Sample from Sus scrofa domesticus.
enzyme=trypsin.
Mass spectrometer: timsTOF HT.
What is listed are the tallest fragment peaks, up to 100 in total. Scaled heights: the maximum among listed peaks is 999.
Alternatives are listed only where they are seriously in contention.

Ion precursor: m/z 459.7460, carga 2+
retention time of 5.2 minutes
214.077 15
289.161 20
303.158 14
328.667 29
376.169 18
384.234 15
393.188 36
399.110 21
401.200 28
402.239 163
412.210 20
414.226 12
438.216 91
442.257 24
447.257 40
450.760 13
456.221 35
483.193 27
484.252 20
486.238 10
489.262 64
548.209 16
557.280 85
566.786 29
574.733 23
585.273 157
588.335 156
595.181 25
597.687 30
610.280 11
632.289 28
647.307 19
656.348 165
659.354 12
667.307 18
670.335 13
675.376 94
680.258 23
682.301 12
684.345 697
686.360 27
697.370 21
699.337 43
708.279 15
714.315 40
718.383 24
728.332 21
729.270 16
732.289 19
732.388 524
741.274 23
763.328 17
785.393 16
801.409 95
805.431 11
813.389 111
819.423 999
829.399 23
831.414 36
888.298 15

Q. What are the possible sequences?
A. VSGSVSPGTK
Confidence: 99%

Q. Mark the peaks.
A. y4 at 402.239; y5 +S at 489.262; y6 +V at 588.335; y7 +S at 675.376; y8 +G at 732.388; y9 +S at 819.423; y9-H2O at 801.409

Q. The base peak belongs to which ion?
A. m/z 819.423 is due to y9, that is, the last 9 residues (SGSVSPGTK), charge 1+.

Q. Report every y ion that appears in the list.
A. y4, y5, y6, y7, y8 and y9.

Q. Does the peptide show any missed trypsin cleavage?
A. No.

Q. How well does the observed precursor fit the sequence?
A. The error is -4.7 ppm, given a calculated m/z of 459.7482.